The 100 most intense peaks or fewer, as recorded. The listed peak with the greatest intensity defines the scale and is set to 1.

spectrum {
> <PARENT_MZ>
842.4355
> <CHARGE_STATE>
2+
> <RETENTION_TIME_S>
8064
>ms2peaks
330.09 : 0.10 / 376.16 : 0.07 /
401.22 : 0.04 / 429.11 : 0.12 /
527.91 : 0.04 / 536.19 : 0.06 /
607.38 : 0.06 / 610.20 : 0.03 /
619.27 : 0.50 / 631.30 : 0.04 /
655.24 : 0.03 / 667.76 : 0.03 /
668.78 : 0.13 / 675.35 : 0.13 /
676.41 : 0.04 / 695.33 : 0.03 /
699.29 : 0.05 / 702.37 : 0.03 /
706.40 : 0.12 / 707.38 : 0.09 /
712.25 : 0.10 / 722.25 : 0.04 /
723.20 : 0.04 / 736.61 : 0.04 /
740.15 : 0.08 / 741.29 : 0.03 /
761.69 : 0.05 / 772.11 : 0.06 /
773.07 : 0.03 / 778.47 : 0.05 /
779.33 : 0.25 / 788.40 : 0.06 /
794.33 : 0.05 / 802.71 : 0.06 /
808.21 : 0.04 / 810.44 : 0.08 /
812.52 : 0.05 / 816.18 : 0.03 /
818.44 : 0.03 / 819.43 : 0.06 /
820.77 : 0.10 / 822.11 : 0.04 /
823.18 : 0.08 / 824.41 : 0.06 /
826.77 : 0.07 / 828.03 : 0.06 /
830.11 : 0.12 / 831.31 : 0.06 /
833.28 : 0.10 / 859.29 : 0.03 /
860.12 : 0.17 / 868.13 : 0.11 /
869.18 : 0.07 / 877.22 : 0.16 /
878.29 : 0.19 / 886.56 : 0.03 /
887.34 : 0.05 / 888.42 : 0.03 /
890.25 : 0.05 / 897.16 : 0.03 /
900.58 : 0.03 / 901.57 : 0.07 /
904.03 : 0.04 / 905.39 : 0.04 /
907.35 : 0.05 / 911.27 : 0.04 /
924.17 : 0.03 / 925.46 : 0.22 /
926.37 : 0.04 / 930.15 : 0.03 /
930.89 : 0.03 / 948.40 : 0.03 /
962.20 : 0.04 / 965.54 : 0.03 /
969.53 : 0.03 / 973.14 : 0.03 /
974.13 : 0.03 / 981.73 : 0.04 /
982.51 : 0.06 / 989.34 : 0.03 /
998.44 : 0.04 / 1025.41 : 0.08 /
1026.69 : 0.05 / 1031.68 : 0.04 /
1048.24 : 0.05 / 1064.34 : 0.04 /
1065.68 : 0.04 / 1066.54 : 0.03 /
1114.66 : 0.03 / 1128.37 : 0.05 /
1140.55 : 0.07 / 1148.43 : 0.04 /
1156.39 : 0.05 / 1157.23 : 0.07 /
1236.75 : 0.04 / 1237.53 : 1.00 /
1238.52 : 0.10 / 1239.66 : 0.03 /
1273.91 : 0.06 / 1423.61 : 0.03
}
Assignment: LFSVPDFVGDAC[+57.0215]K[+229.1629]
Probability correct: 99%
Other possibilities: none close
Modified residues: carbamidomethylation on C12 and a TMT 6/10/11-plex tag on K13 | Formula: C74[13C]4H119N16[15N]O22S | Precursor error: +1.4 ppm | Matched intensity: 43% | Cleavages seen: 11 of 12 | Protein match: Major vault protein (MVP, Q14764) | Taxon: Homo sapiens | Precursor neutral mass: 1682.856 Da | Stretches of unproven order: L1-F2
Peak identities:
- 376.16: y1
- 536.19: y2
- 607.38: y3
- 722.25: y4
- 779.33: y5
- 878.29: y6
- 1025.41: y7
- 1140.55: y8
- 1237.53: y9
- 619.27: y9²⁺
- 668.78: y10²⁺
- 1423.61: y11
- 712.25: y11²⁺
- 905.39: b8
- 1148.43: b11
- 330.09: b3-H2O
- 429.11: b4-H2O
- 788.40: b7-H2O
- 887.34: b8-H2O
- 833.28: precursor-H2O²⁺
- 1238.52: y9 13C

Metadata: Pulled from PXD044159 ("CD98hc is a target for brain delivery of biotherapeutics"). Origin (species): Homo sapiens. Peptides were generated by digestion with trypsin. Peptides were fragmented with CID and the spectra were recorded on Orbitrap Fusion. Fragment masses are of low resolution, good to about 0.5 m/z.